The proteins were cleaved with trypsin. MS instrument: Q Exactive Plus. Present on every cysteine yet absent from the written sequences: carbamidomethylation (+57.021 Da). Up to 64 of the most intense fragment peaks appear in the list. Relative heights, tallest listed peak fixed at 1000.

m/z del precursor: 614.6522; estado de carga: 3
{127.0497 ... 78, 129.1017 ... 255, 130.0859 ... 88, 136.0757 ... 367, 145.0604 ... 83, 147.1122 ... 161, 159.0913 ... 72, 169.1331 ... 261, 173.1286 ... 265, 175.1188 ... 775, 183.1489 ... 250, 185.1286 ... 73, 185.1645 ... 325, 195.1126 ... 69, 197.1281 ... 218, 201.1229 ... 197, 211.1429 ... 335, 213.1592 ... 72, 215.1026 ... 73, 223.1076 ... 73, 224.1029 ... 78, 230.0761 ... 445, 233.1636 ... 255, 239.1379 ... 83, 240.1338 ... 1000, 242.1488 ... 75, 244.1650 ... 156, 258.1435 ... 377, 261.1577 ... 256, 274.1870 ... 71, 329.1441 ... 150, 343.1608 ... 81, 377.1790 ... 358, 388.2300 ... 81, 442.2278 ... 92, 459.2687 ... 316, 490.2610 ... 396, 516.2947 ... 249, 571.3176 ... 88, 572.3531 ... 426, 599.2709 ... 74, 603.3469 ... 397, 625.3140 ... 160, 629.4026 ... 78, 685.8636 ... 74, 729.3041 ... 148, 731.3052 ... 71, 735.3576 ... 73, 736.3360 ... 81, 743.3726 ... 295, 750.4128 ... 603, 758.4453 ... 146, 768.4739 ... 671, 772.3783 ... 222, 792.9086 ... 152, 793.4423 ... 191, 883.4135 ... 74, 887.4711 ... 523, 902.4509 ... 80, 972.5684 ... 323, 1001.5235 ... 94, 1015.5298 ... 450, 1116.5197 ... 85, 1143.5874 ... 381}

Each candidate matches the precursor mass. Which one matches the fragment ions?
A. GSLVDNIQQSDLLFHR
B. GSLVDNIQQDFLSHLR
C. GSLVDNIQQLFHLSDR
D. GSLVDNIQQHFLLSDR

D, which is GSLVDNIQQHFLLSDR.

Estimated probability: 0.99
Assigned peaks:
240.1338: b_3-H2O
175.1188: y_1
750.4128: y_6
887.4711: y_7
1015.5298: y_8
230.0761: internal DN
603.3469: y_5
490.2610: y_4
1143.5874: y_9
258.1435: b_3
377.1790: y_3
185.1645: internal LV-CO
743.3726: y_12^2+
173.1286: internal SL-CO
261.1577: internal FL
233.1636: internal FL-CO
201.1229: internal SL
792.9086: y_13^2+
329.1441: internal VDN
442.2278: internal LVDN
145.0604: b_2
343.1608: internal DNI
127.0497: b_2-H2O
242.1488: internal IQ
685.8636: y_11^2+
215.1026: internal VD
213.1592: internal LV